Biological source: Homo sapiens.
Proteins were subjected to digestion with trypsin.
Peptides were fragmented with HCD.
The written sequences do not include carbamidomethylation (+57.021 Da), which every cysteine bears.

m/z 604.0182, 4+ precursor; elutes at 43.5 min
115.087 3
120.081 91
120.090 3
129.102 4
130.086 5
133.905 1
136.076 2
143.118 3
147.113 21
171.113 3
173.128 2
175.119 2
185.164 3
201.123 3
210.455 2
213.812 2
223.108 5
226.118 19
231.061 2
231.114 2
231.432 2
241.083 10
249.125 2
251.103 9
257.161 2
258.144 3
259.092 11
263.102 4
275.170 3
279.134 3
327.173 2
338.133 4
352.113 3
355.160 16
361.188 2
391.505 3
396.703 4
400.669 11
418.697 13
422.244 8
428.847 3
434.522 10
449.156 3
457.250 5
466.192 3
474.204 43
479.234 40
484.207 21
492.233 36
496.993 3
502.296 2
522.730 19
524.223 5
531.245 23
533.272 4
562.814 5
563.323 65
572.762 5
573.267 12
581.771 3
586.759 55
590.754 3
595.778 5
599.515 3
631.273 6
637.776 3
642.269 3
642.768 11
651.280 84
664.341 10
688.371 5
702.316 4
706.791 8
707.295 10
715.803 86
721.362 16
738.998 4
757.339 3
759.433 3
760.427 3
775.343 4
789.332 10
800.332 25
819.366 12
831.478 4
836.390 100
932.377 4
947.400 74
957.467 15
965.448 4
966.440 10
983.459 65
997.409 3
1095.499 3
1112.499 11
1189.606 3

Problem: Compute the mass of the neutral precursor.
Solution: With 1.00728 as the proton mass, (m/z − 1.00728) × 4 = 2412.044 Da.

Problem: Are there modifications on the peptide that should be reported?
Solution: None.

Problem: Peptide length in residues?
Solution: The peptide has 19 residues.

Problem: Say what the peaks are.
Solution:
  147.11 y1 +K
  275.17 y2 +Q
  422.24 y3 +F
  664.34 y5 +NQ
  721.36 y6 +G
  361.19 y6++
  836.39 y7 +D
  418.70 y7++
  983.46 y8 +F
  492.23 y8++
  1112.50 y9 +E
  524.22 b4
  800.33 b6 +FE
  400.67 b6++
  947.40 b7 +F
  474.20 b7++
  522.73 b8++ +P
  586.76 b9++ +Q
  391.51 b9+++
  651.28 b10++ +E
  434.52 b10+++
  715.80 b11++ +E
  789.33 b12++ +F
  932.38 b15++ +DGN
  129.10 y1-H2O
  130.09 y1-NH3
  257.16 y2-H2O
  258.14 y2-NH3
  533.27 y4-NH3
  819.37 y7-NH3
  965.45 y8-H2O
  642.27 b10-H2O++
  642.77 b10-NH3++
  706.79 b11-H2O++
  707.30 b11-NH3++
  599.52 prec-H2O++++
  226.12 int PQ
  241.08 int EE-H2O
  259.09 int EE
  263.10 int DF
  355.16 int PQE
  484.21 int PQEE
  631.27 int PQEEF
  120.08 imm. F

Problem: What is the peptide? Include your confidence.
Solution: DRHDFEFPQEEFDGNQFQK
Match probability: 99%

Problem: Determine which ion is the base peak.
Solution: The signal at m/z 836.390 corresponds to y7, namely the last 7 residues (DGNQFQK), charge 1+.

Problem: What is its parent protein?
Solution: Interferon alpha-14 (IFNA14, P01570), residues 55 to 73.

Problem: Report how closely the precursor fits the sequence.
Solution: Referenced to the computed m/z of 604.0175, the error is +1.2 ppm.